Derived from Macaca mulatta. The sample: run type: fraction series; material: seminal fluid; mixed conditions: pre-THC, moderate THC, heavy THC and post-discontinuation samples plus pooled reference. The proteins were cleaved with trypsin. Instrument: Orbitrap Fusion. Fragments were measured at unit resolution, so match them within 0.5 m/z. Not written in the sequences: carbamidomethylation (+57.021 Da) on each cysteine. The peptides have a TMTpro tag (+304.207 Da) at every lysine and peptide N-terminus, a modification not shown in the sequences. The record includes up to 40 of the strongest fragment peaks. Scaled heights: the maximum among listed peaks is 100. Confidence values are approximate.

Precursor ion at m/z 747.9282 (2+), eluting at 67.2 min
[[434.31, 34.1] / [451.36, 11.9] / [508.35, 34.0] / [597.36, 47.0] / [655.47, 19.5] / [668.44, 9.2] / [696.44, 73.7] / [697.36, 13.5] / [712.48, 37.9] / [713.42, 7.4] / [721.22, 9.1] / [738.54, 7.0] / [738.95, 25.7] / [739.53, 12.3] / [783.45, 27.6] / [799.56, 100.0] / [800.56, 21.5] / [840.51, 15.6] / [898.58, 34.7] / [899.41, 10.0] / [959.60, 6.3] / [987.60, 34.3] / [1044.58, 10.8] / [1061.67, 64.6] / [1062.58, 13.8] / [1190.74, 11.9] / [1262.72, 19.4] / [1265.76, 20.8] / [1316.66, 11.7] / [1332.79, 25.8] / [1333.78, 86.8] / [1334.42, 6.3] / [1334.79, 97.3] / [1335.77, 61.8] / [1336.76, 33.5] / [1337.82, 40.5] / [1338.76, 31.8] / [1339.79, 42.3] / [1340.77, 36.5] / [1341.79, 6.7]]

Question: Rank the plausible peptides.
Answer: EYVSGFGK
Probability correct: 99%

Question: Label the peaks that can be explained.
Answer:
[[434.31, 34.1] b(1) / [451.36, 11.9] y(1) / [508.35, 34.0] y(2) / [597.36, 47.0] b(2) / [655.47, 19.5] y(3) / [668.44, 9.2] a(3) / [696.44, 73.7] b(3) / [697.36, 13.5] b(3) iso1 / [712.48, 37.9] y(4) / [713.42, 7.4] y(4) iso1 / [721.22, 9.1] unassigned / [738.54, 7.0] unassigned / [738.95, 25.7] prec-H2O²⁺ / [739.53, 12.3] unassigned / [783.45, 27.6] b(4) / [799.56, 100.0] y(5) / [800.56, 21.5] y(5) iso1 / [840.51, 15.6] b(5) / [898.58, 34.7] y(6) / [899.41, 10.0] y(6) iso1 / [959.60, 6.3] a(6) / [987.60, 34.3] b(6) / [1044.58, 10.8] b(7) / [1061.67, 64.6] y(7) / [1062.58, 13.8] y(7) iso1 / [1190.74, 11.9] unassigned / [1262.72, 19.4] unassigned / [1265.76, 20.8] unassigned / [1316.66, 11.7] unassigned / [1332.79, 25.8] unassigned / [1333.78, 86.8] unassigned / [1334.42, 6.3] unassigned / [1334.79, 97.3] unassigned / [1335.77, 61.8] unassigned / [1336.76, 33.5] unassigned / [1337.82, 40.5] unassigned / [1338.76, 31.8] unassigned / [1339.79, 42.3] unassigned / [1340.77, 36.5] unassigned / [1341.79, 6.7] unassigned]

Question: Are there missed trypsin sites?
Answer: Count: 0.